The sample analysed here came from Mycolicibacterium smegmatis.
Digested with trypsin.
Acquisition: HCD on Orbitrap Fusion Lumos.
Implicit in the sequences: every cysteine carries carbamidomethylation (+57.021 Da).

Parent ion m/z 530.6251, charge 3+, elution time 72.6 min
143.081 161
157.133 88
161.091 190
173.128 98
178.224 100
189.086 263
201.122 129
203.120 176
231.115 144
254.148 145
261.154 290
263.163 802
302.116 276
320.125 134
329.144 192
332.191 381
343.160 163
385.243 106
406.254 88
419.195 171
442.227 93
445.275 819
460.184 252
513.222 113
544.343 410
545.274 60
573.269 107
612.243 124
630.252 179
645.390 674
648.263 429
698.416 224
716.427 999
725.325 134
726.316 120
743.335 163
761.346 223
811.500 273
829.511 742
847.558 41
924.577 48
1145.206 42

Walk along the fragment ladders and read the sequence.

Given a precursor m/z of 530.6251 and a charge of 3+, the neutral mass equals 1588.853 Da.

The y ladder begins at 19.018 (water plus a proton) and is read from the C-terminus:
y2 261.154: +242.136 = a gap that may be E + L/I, or K + N (this step gives no order)
y3 332.191: +71.037 = A
y4 445.275: +113.084 = L/I
y5 544.343: +99.068 = V
y6 645.390: +101.047 = T
y7 716.427: +71.037 = A
y8 829.511: +113.084 = L/I
From the end of the y ladder to the whole peptide (MH+): 760.35 = a stretch of undetermined residues

b fragments, read from the N-terminus, starting with one proton (1.007):
b2 189.086: +188.079 = a gap that may be G + M, or S + T (this step gives no order)
b3 320.125: +131.039 = M
b4 419.195: +99.070 = V
b6 648.263: +229.068 = a gap that may be D + N (this step gives no order)
b7 761.346: +113.083 = L/I

Combined: [188.079 Da]MV[229.068 Da]LLATVLA[242.136 Da]. These steps give only the mass of each gap. I and L are not distinguished.

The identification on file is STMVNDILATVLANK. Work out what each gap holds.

ST accounts for the 188.079 gap (calc. 188.080).
ND accounts for the 229.068 gap (calc. 229.070).
NK accounts for the 242.136 gap (calc. 242.138).
The peptide's calculated mass is 1588.849 Da.

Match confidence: 99%
Assignments: 161.091 a2 | 173.128 internal TV-CO | 189.086 b2 | 201.122 internal TV | 203.120 internal MV-CO | 231.115 internal MV | 261.154 y2 | 302.116 b3-H2O | 320.125 b3 | 329.144 internal VND | 332.191 y3 | 343.160 internal NDI | 385.243 internal LATV | 406.254 y8-H2O++ | 419.195 b4 | 442.227 internal VNDI | 445.275 y4 | 460.184 internal MVND | 544.343 y5 | 630.252 b6-H2O | 645.390 y6 | 648.263 b6 | 698.416 y7-H2O | 716.427 y7 | 743.335 b7-H2O | 761.346 b7 | 811.500 y8-H2O | 829.511 y8 | 924.577 y9-H2O